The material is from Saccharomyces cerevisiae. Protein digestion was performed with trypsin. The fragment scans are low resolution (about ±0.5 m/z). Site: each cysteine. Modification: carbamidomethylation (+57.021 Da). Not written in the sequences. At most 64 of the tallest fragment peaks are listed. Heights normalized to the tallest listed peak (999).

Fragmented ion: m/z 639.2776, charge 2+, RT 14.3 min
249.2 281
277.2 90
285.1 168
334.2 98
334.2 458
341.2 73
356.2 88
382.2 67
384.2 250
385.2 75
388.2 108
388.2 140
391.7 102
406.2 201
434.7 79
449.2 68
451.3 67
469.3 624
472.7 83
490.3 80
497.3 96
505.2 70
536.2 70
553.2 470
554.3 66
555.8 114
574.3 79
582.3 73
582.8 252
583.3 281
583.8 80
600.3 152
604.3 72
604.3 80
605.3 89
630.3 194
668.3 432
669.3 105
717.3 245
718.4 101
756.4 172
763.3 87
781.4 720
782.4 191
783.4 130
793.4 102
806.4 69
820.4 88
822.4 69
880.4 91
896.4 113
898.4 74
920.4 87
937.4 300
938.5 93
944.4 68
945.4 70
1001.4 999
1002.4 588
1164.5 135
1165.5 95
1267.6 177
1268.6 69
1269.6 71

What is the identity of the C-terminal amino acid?
Y, tyrosine.

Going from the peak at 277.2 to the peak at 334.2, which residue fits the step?
Spacing 57.0 -> glycine (G), residue mass 57.0.

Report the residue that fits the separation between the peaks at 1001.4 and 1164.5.
Taking the difference yields 163.1, in agreement with tyrosine (Y), residue mass 163.1.

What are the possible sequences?
IYGYIDM(ox)HSY, high

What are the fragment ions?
{"a2": 249.2, "b2": 277.2, "b3": 334.2, "y6-H2O++": 382.2, "y3-H2O": 388.2, "y3": 406.2, "a4": 469.3, "y7++": 472.7, "b4": 497.3, "b8++": 505.2, "y4-NH3": 536.2, "y4": 553.2, "y4 isotope": 554.3, "y9++": 582.8, "parent-H2O++": 630.3, "y5": 668.3, "y5 isotope": 669.3, "y6-H2O": 763.3, "y6": 781.4, "y6 isotope": 782.4, "y7": 944.4, "y8": 1001.4, "y8 isotope": 1002.4, "y9": 1164.5, "y9 isotope": 1165.5}

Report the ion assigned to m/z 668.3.
m/z 668.3 corresponds to y5, i.e. the last 5 residues (DMHSY), charge 1+.